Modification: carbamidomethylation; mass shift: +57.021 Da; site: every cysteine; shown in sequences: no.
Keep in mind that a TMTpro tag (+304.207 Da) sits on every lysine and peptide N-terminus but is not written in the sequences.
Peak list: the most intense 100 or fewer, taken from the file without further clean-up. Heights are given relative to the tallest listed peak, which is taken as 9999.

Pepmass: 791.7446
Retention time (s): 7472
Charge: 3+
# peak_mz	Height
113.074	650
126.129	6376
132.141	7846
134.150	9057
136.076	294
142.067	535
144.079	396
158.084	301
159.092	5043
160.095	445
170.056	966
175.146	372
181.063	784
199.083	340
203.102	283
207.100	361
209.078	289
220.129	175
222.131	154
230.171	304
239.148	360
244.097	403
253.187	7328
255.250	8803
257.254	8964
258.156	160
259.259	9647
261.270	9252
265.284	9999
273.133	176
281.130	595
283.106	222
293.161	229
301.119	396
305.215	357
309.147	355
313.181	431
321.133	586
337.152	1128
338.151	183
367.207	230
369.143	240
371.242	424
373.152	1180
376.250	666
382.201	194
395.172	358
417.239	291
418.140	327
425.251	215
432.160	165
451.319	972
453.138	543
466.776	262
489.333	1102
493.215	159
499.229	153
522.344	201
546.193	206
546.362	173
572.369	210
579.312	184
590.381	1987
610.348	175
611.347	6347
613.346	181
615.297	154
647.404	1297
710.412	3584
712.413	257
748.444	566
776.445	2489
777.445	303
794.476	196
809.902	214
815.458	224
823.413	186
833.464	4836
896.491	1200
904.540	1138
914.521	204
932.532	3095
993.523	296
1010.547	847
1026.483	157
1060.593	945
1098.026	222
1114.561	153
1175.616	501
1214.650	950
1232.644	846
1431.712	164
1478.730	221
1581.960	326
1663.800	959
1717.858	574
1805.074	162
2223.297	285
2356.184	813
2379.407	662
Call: ALTGEGVQDGMNWVCK (confidence 0.99)
Modifications: only the fixed ones | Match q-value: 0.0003 | Termini: one end was not made by the enzyme | Order not shown by the fragments: none
Explained peaks: 126.129 = tag reporter, 132.141 = tag reporter, 134.150 = tag reporter, 159.092 = immonium W, 160.095 = immonium W isotope, 305.215 = cleaved tag, 376.250 = b1+, 418.140 = internal DGMN, 451.319 = y1+, 489.333 = b2+, 572.369 = b3-H2O+, 590.381 = b3+, 611.347 = y2+, 647.404 = b4+, 710.412 = y3+, 748.444 = a5+, 776.445 = b5+, 777.445 = b5+ isotope, 815.458 = b6-H2O+, 833.464 = b6+, 896.491 = y4+, 904.540 = a7+, 914.521 = b7-H2O+, 932.532 = b7+, 1010.547 = y5+, 1060.593 = b8+, 1175.616 = b9+, 1232.644 = b10+, 1663.800 = b13+

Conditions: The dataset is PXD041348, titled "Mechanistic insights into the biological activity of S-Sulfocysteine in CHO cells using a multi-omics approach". The origin of the sample is Cricetulus griseus. Proteolysis was carried out with trypsin. Acquired on timsTOF Pro.